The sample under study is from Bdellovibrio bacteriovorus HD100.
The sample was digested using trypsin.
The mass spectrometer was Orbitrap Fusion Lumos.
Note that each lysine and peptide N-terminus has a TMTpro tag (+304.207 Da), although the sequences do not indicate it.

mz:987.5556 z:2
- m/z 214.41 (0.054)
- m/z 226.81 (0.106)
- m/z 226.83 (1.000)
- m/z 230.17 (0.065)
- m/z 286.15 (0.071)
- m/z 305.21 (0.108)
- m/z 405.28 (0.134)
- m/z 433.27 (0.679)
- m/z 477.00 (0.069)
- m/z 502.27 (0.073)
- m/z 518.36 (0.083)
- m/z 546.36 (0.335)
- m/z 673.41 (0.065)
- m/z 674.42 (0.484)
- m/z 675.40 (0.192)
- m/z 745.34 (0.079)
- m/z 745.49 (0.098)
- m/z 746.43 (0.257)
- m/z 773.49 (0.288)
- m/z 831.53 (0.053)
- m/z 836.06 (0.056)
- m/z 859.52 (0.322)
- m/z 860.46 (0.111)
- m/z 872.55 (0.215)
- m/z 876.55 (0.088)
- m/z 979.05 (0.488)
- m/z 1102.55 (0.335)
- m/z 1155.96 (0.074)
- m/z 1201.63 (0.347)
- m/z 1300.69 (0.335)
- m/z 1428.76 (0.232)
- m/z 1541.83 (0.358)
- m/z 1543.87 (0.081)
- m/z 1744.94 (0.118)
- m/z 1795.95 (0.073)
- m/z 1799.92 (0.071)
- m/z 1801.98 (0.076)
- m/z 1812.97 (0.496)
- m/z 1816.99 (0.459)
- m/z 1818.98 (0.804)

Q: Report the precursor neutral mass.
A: Neutral mass = 2 × (m/z − 1.00728) = 1973.097 Da.

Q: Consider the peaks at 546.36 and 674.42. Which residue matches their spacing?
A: Here the gap is 128.06, a match for glutamine (Q) with its residue mass of 128.06.

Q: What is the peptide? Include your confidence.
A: QLQVVNQSSALAQQR
Reliability: 0.99

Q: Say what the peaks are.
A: 286.15 is y2-NH3, 305.21 is whole tag, 405.28 is a1, 433.27 is b1, 502.27 is y4, 518.36 is a2, 546.36 is b2, 674.42 is b3, 745.49 is a4, 773.49 is b4, 860.46 is y8, 872.55 is b5, 979.05 is prec-NH3(2+), 1102.55 is y10, 1201.63 is y11, 1300.69 is y12, 1428.76 is y13, 1541.83 is y14, 1543.87 is b12

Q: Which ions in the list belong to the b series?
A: b1, b2, b3, b4, b5 and b12.

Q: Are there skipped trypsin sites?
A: Zero missed sites.

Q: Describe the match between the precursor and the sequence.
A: Theory gives m/z 987.5562; the error is then -0.6 ppm.